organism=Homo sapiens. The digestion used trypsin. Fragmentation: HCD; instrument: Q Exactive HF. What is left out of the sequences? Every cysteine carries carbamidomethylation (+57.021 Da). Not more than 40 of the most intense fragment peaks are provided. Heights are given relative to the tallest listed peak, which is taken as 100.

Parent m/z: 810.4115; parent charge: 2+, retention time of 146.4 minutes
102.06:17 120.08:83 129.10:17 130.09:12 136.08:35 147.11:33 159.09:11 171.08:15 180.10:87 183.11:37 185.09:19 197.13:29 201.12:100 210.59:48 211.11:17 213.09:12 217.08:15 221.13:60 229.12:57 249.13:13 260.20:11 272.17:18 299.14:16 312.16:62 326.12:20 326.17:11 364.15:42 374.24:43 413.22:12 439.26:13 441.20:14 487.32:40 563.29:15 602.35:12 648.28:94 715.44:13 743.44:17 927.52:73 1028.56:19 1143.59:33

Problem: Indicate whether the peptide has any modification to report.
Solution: Modifications to report: none.

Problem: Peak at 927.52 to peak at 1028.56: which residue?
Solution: The match is threonine (T): gap 101.04, residue mass 101.05.

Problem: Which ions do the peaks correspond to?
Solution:
ion	m/z
a2	201.12
immonium F	120.08
y8	927.52
b3-H2O	312.16
TF-CO internal	221.13
b2	229.12
y3	374.24
TFD internal	364.15
y4	487.32
y10	1143.59
y1	147.11
y9	1028.56
PD-CO internal	185.09
y1-H2O	129.10
a1	102.06
b2-H2O	211.11
DT internal	217.08
y10-H2O^2	563.29
PDLD internal	441.20
y6	715.44
TF internal	249.13
PD internal	213.09
y1-NH3	130.09
y5	602.35
PDL internal	326.17
y2	260.20

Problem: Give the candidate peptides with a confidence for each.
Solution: EVTFDTPDLDINLK
Probability correct: 99%